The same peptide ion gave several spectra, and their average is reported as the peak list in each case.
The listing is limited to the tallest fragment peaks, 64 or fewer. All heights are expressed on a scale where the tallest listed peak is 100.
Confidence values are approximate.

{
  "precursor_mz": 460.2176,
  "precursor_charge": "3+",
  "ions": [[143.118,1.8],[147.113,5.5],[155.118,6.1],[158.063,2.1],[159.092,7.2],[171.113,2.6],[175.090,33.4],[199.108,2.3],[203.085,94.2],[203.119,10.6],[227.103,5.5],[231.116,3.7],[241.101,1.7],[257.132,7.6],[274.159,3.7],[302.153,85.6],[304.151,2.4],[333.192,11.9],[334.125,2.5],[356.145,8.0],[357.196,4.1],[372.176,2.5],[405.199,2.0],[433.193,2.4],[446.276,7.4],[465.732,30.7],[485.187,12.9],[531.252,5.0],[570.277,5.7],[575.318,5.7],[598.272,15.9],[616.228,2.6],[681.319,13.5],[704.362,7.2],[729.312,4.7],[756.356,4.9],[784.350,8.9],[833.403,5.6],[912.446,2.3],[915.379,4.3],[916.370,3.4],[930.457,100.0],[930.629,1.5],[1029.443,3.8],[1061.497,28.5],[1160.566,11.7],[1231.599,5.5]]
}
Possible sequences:
1. MAVM(+15.99)PEEELWK, 55%
2. M(+15.99)AVMPEEELWK, 40%
Peak assignments (best match): 147.113 y1 | 333.192 y2 | 446.276 y3 | 575.318 y4 | 704.362 y5 | 833.403 y6 | 930.457 y7 | 465.732 y7^2 | 203.085 b2 | 302.153 b3 | 912.446 y7-18 | 175.090 a2 | 274.159 a3 | 143.118 int AV-28 | 171.113 int AV | 199.108 int PE-28 | 227.103 int PE | 356.145 int PEE | 372.176 int EEL | 485.187 int PEEE | 598.272 int PEEEL | 784.350 int PEEELW | 159.092 imm(W)

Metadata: Organism: Escherichia coli. Dissociation method: HCD.